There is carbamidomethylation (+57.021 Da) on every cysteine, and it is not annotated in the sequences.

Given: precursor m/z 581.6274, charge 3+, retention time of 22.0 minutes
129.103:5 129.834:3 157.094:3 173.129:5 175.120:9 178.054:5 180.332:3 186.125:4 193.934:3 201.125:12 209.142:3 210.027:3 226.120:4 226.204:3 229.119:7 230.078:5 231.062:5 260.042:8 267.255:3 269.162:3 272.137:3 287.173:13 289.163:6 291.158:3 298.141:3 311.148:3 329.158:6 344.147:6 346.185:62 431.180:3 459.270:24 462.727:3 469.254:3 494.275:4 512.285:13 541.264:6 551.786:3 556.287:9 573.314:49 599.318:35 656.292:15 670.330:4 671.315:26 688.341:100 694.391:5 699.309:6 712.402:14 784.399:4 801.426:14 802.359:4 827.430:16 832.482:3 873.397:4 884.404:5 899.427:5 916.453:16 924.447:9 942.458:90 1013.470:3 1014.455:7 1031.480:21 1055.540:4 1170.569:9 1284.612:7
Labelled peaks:
175.120 y1
289.163 y2
346.185 y3
459.270 y4
573.314 y5
688.341 y6
801.426 y7
916.453 y8
1031.480 y9
186.125 b2
287.173 b3
512.285 b6
599.318 b7
712.402 b8
827.430 b9
942.458 b10
1055.540 b11
1170.569 b12
1284.612 b13
272.137 y2-NH3
329.158 y3-NH3
556.287 y5-NH3
670.330 y6-H2O
671.315 y6-NH3
784.399 y7-NH3
899.427 y8-NH3
1013.470 y9-H2O
1014.455 y9-NH3
269.162 b3-H2O
494.275 b6-H2O
291.158 b7-H2O^2
694.391 b8-H2O
924.447 b10-H2O
462.727 b10-H2O^2
173.129 int SI-CO
201.125 int SI
226.120 int PGA
229.119 int ID
230.078 int DN
231.062 int DD
344.147 int IDD
431.180 int SIDD
541.264 int PGASID
Peptide call: KGTPGASIDDIDNLGNR
Confidence: 0.99
Elemental formula: C71H119N23O28 | Cleavages seen: 13 of 16 | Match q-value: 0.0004 | Protein match: DNA-directed RNA polymerase subunit beta (rpoB, Q1Q128) | Location: 367-383 | Taxon: Kuenenia stuttgartiensis | Observed mass: 1741.860 Da | Residues whose order the peaks leave open: K1-G2, P4-A6

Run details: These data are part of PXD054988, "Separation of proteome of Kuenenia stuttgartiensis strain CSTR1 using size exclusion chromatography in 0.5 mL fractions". Source organism: Candidatus Kuenenia stuttgartensis. Recorded for this sample: run type: fraction series; strain: CSTR1; material: cell extract; extract: size exclusion fraction F4 (0.5 mL); fraction: F4. Proteolysis was carried out with trypsin. Precursors were fragmented using HCD; instrument: Orbitrap Fusion.